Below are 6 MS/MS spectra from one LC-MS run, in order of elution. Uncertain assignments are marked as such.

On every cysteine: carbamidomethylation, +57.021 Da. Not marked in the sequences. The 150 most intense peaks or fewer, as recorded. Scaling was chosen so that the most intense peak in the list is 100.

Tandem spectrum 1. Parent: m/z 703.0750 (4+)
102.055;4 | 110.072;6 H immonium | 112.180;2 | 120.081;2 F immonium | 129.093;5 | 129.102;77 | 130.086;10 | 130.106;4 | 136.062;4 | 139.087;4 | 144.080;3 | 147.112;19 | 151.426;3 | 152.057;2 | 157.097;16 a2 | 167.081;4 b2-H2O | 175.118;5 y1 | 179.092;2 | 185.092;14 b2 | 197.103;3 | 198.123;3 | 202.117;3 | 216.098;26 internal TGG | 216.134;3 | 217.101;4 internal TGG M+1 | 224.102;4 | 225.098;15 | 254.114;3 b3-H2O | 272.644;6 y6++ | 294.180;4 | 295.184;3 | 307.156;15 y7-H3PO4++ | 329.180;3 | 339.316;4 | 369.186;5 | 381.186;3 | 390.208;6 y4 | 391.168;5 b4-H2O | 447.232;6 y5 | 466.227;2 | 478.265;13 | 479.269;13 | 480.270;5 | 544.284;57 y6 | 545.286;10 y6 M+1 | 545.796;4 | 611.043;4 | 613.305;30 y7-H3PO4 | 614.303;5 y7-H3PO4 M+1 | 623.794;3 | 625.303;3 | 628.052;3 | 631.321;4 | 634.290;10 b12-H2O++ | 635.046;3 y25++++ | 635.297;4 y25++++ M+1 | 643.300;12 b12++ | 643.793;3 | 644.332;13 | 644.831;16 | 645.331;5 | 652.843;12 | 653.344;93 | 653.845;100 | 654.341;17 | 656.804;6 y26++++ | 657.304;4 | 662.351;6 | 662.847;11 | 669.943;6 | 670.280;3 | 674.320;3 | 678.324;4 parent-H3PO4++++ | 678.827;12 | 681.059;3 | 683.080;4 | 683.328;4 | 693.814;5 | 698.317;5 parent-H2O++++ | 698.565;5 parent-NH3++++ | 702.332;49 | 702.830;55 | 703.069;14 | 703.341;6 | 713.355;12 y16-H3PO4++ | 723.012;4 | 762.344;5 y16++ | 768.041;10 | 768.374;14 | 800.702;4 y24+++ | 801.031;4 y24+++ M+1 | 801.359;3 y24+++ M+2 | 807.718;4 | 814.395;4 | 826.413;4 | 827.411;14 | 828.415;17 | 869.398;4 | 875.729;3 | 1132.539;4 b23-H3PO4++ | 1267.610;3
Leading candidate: SPSHSSSNRPFTPPTSTGGSKS[Phospho]PGSAGR isolated at M+1
Match probability: 85%
Calculated mass: 2807.2624 Da; Intensity explained: 28%; Organism: Homo sapiens

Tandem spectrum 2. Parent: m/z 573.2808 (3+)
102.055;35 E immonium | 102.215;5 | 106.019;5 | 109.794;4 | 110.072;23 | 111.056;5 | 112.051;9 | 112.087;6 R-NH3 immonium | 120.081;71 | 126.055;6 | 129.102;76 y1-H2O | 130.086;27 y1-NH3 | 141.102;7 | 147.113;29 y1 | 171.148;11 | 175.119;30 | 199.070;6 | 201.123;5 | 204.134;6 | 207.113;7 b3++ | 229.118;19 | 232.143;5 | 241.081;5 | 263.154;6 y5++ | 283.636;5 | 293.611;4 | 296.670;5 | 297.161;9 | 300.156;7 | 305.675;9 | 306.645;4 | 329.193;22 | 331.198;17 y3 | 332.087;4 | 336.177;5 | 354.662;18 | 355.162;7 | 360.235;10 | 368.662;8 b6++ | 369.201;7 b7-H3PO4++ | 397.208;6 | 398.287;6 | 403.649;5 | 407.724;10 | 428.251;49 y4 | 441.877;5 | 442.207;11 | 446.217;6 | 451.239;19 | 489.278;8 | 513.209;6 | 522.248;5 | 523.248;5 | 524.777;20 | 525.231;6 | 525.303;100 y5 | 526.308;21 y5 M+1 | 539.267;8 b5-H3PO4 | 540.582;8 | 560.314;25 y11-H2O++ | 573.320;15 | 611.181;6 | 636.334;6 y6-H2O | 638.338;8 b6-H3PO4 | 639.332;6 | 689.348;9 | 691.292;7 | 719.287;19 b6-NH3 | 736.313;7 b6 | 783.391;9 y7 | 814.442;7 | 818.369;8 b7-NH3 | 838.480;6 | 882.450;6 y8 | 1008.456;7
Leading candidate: QRQS[Phospho]GVVVEEPPPSK isolated at M+1
Match probability: 99%
Calculated mass: 1715.8244 Da; Intensity explained: 48%; Organism: Homo sapiens

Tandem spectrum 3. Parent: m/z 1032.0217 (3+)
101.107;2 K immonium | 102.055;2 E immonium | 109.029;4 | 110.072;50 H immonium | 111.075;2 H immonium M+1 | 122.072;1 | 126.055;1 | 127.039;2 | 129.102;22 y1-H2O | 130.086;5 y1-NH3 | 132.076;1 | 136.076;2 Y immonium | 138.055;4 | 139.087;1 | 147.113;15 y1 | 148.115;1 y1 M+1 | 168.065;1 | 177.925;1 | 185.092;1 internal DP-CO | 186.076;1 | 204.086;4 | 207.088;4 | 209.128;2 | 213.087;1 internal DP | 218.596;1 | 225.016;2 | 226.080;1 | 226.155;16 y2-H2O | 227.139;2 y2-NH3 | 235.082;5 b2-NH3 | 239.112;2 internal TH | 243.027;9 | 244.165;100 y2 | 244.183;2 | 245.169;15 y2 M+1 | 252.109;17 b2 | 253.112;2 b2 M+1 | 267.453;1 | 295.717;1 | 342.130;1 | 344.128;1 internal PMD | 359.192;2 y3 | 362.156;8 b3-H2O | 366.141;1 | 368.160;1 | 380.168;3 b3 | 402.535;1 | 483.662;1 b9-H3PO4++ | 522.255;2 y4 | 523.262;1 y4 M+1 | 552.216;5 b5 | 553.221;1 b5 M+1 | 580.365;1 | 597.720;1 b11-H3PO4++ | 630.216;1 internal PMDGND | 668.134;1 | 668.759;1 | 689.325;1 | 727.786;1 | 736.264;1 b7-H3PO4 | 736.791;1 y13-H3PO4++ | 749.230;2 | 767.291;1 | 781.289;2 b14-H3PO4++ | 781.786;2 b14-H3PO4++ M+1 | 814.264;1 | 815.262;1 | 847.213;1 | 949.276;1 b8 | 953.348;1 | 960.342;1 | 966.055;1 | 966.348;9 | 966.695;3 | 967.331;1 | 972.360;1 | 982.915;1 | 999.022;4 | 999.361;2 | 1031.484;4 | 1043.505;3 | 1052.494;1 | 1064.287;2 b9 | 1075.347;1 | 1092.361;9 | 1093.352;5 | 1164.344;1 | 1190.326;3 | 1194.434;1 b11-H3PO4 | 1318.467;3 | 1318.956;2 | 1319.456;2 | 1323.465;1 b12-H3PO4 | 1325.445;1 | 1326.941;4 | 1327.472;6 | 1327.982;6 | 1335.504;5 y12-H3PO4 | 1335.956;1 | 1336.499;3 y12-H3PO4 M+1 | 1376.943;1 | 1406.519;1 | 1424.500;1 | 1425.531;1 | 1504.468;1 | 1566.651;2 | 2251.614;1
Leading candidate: HNQGDS[Phospho]DDDVEETHPMDGNDS[Phospho]DYDPK isolated at M+2
Match probability: 99%
Calculated mass: 3091.0336 Da; Intensity explained: 68%; Organism: Homo sapiens

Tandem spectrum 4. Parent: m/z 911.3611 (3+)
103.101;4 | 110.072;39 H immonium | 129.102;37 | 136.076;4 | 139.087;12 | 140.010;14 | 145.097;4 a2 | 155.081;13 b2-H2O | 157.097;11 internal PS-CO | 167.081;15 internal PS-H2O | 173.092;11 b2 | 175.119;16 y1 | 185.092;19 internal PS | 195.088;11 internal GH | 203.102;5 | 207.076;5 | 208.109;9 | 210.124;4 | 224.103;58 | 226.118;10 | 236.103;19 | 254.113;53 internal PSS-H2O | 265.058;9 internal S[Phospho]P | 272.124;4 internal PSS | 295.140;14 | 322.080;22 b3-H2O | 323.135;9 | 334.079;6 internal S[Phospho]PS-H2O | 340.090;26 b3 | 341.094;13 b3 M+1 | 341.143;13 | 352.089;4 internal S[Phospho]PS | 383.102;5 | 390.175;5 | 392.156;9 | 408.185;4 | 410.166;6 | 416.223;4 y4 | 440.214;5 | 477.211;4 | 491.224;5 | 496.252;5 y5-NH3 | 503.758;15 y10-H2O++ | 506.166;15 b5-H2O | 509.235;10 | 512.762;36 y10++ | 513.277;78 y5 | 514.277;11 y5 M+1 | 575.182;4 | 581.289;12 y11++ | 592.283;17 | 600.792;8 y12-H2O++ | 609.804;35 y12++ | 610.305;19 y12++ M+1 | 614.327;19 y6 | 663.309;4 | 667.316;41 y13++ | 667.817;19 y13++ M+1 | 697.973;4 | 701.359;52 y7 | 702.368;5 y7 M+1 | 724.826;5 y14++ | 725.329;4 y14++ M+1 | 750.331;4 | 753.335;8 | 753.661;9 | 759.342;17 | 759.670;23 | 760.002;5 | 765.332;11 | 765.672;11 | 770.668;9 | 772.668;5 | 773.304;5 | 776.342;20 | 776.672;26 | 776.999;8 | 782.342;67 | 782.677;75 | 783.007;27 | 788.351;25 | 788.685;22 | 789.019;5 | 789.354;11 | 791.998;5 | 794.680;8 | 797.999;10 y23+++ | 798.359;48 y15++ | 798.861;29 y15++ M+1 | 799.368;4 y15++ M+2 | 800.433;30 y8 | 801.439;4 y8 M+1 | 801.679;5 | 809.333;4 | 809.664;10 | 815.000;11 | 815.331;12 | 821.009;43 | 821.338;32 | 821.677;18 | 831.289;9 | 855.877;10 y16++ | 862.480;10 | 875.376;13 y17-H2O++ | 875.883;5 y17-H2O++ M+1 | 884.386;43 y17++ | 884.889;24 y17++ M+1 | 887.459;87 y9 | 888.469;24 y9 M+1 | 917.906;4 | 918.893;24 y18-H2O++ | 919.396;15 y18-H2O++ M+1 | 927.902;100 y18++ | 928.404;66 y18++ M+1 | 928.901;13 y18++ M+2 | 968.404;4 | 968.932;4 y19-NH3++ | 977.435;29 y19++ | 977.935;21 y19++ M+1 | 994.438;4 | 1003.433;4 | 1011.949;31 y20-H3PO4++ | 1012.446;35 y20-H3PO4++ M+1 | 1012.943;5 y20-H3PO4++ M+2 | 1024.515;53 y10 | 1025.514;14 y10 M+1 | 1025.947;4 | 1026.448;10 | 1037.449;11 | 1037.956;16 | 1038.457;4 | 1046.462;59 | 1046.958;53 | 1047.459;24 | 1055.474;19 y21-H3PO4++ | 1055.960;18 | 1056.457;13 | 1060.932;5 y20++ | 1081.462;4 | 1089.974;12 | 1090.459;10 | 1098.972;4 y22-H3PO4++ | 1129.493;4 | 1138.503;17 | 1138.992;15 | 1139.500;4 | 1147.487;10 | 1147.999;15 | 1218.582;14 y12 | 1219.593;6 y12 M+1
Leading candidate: ATS[Phospho]PSSS[Phospho]VSGDFDDGHHSVSTPGPSR isolated at M+1
Match probability: 90%
Calculated mass: 2730.0596 Da; Intensity explained: 55%; Organism: Homo sapiens

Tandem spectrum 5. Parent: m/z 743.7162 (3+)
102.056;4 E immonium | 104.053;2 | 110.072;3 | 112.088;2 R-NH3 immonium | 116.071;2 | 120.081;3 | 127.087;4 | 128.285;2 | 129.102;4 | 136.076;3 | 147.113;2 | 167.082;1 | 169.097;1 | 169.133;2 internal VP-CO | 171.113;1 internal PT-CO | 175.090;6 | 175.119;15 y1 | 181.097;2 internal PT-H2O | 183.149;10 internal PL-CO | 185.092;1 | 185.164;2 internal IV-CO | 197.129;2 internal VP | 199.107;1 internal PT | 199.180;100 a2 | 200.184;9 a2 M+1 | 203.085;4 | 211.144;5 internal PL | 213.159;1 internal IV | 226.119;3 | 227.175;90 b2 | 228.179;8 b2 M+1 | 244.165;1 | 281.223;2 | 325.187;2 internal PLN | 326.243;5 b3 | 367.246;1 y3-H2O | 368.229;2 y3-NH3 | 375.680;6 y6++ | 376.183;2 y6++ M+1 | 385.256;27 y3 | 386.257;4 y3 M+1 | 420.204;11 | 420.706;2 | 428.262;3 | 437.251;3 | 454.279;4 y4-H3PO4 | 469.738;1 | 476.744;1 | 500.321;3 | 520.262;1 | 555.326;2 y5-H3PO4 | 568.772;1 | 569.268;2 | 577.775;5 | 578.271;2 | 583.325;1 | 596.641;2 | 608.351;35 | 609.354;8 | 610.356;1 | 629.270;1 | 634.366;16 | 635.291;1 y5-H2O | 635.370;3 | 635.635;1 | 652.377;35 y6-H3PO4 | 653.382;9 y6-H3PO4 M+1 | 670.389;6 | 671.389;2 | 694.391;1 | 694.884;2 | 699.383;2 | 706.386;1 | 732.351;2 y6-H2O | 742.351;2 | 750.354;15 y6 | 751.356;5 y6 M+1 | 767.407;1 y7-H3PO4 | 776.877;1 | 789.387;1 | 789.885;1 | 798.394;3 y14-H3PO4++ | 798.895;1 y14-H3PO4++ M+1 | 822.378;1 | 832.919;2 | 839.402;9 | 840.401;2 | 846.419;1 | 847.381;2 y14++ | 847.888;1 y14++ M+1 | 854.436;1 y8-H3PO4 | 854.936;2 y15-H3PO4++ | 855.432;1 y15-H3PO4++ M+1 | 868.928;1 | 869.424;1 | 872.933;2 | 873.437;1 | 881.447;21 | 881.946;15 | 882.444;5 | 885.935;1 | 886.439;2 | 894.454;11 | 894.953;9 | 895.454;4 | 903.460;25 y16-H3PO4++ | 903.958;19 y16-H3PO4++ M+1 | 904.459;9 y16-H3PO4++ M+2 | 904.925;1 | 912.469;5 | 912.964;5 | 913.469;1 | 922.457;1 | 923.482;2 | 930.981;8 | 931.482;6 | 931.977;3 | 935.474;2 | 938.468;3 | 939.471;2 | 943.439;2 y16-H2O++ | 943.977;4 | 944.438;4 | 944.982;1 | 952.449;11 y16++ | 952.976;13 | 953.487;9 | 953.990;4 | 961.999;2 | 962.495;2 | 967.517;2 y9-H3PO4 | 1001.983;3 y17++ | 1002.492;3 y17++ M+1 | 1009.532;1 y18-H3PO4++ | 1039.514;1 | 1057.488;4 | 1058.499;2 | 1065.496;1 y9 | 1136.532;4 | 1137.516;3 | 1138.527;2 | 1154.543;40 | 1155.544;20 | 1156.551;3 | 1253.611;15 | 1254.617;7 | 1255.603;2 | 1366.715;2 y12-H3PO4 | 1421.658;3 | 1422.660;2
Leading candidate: IIVPLNN[Deamidated]RENISDPTS[Phospho]PLR
Match probability: 40%
Close rivals: IIVPLNNREN[Deamidated]ISDPTS[Phospho]PLR (35%); IIVPLN[Deamidated]NRENISDPTS[Phospho]PLR (10%)
Organism: Homo sapiens

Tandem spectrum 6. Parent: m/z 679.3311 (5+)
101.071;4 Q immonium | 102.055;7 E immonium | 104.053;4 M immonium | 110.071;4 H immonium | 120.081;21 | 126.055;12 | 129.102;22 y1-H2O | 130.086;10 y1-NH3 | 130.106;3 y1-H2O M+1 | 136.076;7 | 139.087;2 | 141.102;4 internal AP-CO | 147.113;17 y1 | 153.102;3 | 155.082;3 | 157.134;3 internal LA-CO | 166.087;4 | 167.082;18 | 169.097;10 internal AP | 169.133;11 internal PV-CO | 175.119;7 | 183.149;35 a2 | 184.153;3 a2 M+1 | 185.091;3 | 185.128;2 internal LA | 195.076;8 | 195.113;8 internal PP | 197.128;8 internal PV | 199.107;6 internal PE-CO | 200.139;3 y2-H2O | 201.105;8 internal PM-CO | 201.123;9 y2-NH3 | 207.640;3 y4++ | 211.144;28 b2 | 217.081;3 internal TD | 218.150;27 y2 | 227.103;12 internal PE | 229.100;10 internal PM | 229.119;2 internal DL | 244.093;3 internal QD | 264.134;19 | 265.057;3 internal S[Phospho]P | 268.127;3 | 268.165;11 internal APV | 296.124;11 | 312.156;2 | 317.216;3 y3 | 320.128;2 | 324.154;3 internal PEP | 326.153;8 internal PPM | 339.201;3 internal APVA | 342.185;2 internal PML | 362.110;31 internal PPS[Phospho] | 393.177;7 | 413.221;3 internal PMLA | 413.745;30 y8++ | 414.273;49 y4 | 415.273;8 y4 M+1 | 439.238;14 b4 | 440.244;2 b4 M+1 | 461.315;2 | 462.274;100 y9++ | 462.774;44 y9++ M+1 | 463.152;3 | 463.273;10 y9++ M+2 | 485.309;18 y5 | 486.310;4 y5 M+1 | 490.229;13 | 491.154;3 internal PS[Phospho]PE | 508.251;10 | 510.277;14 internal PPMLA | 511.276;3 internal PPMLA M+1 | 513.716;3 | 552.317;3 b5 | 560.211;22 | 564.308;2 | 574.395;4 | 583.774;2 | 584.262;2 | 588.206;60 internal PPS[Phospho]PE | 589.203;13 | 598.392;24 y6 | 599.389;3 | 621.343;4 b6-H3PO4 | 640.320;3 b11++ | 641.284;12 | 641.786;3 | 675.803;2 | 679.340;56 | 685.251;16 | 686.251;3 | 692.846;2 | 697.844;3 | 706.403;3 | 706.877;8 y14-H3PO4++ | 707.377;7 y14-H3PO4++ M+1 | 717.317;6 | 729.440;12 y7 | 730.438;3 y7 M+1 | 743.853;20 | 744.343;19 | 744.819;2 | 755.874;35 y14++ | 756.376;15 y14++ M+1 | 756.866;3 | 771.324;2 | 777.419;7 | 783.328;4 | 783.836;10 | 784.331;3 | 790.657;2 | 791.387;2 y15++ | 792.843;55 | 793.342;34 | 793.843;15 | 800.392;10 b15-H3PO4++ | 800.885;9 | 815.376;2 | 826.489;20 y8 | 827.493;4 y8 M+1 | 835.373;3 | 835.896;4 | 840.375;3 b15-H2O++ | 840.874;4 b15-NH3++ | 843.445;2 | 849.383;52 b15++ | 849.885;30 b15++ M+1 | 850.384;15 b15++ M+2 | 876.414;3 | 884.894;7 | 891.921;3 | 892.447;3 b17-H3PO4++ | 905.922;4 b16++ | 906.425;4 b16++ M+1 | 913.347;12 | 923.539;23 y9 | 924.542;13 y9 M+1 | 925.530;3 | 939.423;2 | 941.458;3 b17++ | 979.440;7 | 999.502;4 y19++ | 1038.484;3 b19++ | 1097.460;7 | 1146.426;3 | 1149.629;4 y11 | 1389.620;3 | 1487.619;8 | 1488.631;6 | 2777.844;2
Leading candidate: IPPMLS[Phospho]PVHVQDSTDLAPPS[Phospho]PEPPMLAPVAK isolated at M+1
Match probability: 95%
Calculated mass: 3390.6046 Da; Intensity explained: 63%; Organism: Homo sapiens

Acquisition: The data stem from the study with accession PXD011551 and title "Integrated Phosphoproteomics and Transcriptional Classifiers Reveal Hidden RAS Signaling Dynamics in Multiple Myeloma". The sample is from Homo sapiens. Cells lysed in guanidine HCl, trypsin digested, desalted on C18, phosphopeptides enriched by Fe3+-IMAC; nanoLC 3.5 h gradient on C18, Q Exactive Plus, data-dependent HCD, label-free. Recorded for this sample: health: multiple myeloma; strain: AMO-1; extract: phosphopeptide enrichment (Fe3+-IMAC). Protease used: trypsin. For these measurements the instrument was Q Exactive Plus and fragmentation was done by HCD.